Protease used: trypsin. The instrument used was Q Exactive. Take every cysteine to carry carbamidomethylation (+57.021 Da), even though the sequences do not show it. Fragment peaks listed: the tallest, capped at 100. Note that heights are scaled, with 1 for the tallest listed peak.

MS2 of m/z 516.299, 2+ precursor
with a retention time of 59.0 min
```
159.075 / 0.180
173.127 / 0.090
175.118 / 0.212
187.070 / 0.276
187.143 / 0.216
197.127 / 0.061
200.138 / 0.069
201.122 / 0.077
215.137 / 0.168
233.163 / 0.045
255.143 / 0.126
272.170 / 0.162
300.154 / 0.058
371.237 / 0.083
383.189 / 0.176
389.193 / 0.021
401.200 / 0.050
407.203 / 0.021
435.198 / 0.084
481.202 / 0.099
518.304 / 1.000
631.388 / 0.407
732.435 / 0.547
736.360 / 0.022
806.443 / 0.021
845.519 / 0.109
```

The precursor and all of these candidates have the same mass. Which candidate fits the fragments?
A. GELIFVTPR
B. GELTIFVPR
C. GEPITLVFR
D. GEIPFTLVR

Choice B, GELTIFVPR.

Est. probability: 99%
Fragment ions: 159.075 a2, 175.118 y1, 187.070 b2, 187.143 internal LT-28, 197.127 internal VP, 215.137 internal LT, 255.143 y2-17, 272.170 y2, 300.154 b3, 371.237 y3, 383.189 b4-18, 401.200 b4, 518.304 y4, 631.388 y5, 732.435 y6, 845.519 y7